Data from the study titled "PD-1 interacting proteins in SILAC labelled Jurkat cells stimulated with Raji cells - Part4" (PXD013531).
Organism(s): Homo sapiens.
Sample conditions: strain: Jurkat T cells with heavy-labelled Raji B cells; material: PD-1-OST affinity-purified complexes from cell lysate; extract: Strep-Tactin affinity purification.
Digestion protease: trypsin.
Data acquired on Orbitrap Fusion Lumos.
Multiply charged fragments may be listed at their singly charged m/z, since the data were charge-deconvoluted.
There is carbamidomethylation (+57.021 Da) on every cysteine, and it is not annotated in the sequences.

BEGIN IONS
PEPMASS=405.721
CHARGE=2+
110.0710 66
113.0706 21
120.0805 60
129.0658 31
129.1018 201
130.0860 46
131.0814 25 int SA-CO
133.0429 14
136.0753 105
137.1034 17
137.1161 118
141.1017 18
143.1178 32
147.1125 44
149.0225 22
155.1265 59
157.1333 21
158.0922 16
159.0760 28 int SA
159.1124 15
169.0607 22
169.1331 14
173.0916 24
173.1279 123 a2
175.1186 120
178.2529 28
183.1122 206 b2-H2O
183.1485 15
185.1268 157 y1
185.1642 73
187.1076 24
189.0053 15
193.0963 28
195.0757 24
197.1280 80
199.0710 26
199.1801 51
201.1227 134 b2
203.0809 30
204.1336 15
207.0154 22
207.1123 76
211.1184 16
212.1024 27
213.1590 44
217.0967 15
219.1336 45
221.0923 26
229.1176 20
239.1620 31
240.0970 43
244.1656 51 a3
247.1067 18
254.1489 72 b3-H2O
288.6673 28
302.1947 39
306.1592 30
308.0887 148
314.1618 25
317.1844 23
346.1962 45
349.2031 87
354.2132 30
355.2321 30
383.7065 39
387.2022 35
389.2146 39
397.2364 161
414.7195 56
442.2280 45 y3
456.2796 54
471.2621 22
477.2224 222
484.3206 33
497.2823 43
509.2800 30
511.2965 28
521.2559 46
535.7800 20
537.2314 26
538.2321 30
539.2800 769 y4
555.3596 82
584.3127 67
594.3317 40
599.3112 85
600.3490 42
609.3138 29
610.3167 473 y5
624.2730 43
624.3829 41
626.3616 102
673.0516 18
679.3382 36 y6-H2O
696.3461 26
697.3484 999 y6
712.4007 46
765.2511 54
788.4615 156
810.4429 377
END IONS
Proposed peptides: {"ISAPQER[Label:13C(6)15N(4)]": "99%"}
Modifications: a heavy SILAC label on R7
Chemical formula: C27[13C]6H57N7[15N]4O12
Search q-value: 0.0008